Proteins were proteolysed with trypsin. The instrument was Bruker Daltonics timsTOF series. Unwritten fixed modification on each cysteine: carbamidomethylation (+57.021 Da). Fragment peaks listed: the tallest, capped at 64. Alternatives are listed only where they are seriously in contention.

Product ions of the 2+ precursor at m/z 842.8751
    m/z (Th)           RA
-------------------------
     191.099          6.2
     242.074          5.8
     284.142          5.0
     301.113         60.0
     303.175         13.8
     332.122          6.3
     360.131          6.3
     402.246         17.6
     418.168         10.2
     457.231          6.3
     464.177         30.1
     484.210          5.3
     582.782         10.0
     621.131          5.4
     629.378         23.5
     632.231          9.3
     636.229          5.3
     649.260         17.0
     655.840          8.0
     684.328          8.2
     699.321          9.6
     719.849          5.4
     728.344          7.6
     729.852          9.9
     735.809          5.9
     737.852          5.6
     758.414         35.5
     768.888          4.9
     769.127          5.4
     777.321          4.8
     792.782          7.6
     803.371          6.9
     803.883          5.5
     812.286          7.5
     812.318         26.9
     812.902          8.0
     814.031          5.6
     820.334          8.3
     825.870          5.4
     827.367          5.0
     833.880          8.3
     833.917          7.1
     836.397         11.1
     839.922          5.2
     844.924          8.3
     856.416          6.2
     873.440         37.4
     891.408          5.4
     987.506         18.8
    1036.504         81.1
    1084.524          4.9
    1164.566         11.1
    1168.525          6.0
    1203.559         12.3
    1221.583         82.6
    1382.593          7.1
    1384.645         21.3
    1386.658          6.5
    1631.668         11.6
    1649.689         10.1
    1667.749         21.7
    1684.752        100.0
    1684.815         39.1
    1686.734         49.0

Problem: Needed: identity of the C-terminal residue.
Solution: R, arginine.

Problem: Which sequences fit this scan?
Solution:
* NDAYGQYDENLVQR (prob. 99%)

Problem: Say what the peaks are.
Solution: b3 = 301.113; y2 = 303.175; y3 = 402.246; b4 = 464.177; y9^2 = 582.782; y5 = 629.378; b6-17 = 632.231; b6 = 649.260; y12^2 = 728.344; y6 = 758.414; b7 = 812.318; parent-18^2 = 833.880; y7-17 = 856.416; y7 = 873.440; y8 = 1036.504; y9 = 1164.566; y10-18 = 1203.559; y10 = 1221.583; b12 = 1382.593; y11 = 1384.645; parent = 1684.752

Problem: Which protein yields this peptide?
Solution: FKBP-type peptidyl-prolyl cis-trans isomerase SlyD (slyD, P0A9L1, Escherichia coli), residues 65 to 78.

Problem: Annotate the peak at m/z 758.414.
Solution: The ion y6 gives the peak at m/z 758.414; it corresponds to the last 6 residues (ENLVQR), charge 1+.

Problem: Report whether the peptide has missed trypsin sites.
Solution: There are none.